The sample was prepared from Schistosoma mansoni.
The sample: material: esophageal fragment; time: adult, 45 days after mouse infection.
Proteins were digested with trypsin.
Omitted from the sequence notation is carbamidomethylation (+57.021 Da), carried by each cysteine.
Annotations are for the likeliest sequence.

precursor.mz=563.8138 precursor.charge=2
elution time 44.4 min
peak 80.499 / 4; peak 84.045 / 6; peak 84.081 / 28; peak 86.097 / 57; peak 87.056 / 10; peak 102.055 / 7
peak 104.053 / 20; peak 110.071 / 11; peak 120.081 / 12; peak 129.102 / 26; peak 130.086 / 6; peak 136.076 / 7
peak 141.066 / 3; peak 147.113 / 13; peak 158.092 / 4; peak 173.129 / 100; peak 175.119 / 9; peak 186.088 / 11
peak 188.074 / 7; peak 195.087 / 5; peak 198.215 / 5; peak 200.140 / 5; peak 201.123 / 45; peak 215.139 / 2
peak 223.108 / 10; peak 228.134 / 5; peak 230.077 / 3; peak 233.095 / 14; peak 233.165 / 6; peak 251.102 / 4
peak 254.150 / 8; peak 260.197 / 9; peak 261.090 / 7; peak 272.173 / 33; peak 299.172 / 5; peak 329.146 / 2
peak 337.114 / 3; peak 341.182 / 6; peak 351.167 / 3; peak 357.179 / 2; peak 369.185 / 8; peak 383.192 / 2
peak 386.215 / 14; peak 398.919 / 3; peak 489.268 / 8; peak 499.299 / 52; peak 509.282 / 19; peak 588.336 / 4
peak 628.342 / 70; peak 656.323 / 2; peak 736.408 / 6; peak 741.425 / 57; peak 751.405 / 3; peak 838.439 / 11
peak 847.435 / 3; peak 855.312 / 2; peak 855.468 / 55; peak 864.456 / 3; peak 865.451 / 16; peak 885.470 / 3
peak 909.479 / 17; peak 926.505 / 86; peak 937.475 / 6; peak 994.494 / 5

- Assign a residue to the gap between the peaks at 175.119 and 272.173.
  The gap comes to 97.054. The residue that fits is proline (P), residue mass 97.053.

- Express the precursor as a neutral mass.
  1125.613 Da = 2 × (m/z − 1.00728).

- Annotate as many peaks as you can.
  a2 = 173.129, y8 = 926.505, immonium L/I = 86.097, y4 = 499.299, b2 = 201.123, y2 = 272.173, y8-NH3 = 909.479, y3 = 386.215, b8-NH3 = 838.439, internal AN = 186.088, immonium N = 87.056, y1 = 175.119, y3-NH3 = 369.185, b3-H2O = 254.150, immonium E = 102.055, immonium E-H2O = 84.045, internal LAN = 299.172, internal NL = 228.134, internal NL-CO = 200.140, y1-NH3 = 158.092, internal NLE = 357.179

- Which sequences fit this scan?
  SLANLEINPR
Confidence: high
Also possible: -

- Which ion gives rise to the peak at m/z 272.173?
  Peak at m/z 272.173, assigned y2: the last 2 residues (PR), charge 1+.

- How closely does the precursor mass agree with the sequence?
  Calc. m/z 563.8144, error -1.0 ppm.